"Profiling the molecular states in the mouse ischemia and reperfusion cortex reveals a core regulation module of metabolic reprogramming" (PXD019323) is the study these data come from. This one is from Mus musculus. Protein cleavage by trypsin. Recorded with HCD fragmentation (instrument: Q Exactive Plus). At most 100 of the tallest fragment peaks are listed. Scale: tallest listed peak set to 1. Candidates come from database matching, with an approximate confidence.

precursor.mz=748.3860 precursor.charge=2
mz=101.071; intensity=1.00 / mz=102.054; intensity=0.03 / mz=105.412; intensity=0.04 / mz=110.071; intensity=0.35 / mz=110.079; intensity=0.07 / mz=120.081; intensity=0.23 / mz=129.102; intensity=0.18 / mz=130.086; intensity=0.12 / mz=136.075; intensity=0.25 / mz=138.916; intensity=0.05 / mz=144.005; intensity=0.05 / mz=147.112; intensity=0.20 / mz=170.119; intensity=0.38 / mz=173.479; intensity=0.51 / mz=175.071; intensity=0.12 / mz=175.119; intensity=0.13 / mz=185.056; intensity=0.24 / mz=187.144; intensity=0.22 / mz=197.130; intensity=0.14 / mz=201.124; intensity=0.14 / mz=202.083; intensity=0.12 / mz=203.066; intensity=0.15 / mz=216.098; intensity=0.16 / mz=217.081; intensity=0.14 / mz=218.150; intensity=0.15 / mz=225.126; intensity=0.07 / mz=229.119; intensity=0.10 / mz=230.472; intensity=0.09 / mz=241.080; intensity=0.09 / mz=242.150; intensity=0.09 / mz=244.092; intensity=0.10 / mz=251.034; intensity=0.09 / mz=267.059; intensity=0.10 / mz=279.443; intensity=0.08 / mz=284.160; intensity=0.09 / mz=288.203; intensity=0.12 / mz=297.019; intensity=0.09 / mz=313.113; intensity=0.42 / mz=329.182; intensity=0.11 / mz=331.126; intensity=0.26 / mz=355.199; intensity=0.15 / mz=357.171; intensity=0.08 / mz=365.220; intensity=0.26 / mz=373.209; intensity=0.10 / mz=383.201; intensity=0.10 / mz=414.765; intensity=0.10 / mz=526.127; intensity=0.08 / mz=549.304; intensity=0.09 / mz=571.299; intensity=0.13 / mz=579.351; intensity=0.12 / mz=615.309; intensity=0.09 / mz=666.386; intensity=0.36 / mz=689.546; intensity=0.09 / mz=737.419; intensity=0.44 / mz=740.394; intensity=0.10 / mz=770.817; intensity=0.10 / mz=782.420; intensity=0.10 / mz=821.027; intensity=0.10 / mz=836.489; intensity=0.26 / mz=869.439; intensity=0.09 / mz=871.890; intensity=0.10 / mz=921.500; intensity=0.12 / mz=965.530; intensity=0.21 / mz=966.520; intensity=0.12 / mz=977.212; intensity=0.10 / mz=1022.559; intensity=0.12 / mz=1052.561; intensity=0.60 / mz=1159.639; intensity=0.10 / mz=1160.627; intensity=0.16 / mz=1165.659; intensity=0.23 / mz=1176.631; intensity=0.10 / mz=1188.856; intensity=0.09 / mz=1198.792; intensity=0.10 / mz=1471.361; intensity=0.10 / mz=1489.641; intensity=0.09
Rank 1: DSQLSEVASK[hydroxyisobutyryl]FAK
Confidence: 90%
Other contenders: nothing close
Calculated monoisotopic mass: 1494.7566 Da | Mass error: +0.6 ppm | Matched intensity: 49% | Bond coverage: 11 of 12 | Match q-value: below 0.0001 | Source protein: Nucleolar and coiled-body phosphoprotein 1 (Nolc1, E9Q5C9) | Location: 24-36 | Order taken from the database: D1-S2
Peak labels:
101.071 immonium Q
102.054 immonium E
120.081 immonium F
129.102 y1-H2O
130.086 y1-NH3
147.112 y1
175.071 a2
185.056 b2-H2O
201.124 y2-NH3
203.066 b2
218.150 y2
313.113 b3-H2O
329.182 int SQL
331.126 b3
355.199 int ASK[hydroxyisobutyryl]-H2O
365.220 y3
373.209 int ASK[hydroxyisobutyryl]
579.351 y4
666.386 y5
737.419 y6
836.489 y7
965.530 y8
1052.561 y9
1165.659 y10